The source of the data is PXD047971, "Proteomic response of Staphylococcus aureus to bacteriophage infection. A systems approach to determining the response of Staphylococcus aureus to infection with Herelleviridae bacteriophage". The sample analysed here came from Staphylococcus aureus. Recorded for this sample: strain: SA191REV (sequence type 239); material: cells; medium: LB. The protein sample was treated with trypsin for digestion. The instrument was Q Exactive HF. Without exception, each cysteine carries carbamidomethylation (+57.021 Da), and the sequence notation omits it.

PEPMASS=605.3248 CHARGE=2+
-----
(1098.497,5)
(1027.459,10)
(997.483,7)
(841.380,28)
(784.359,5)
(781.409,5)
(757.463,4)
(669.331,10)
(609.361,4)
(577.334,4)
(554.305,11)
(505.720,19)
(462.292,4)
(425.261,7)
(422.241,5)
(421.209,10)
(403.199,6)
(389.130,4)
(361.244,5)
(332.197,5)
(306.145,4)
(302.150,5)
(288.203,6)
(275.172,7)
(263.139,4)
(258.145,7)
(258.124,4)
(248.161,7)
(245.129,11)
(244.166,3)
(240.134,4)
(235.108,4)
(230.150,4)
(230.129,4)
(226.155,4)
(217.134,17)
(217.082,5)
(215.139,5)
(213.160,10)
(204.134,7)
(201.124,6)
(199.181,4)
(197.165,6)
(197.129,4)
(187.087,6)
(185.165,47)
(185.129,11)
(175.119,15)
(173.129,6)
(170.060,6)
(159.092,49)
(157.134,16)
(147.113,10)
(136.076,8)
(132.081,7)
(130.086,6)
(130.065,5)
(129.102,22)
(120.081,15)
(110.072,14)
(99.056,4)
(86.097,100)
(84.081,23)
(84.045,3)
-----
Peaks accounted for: imm K-NH3 84.081 | imm L/I 86.097 | imm F 120.081 | y1-H2O 129.102 | y1-NH3 130.086 | y1 147.113 | a2 185.165 | b2 213.160 | y2-H2O 230.150 | y2 248.161 | y3 361.244 | TDGD internal 389.130 | y4 462.292 | y5 609.361 | y7 781.409 | y9 997.483
Best hit: LVTDGDFTLTK
Certainty: near certain, 99%
Mods: none
Elemental formula: C54H88N12O19
Theoretical neutral mass: 1208.6289 Da
Intensity explained: 41%
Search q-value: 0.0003
Stretches of unproven order: L1-V2, T3-D4, G5-D6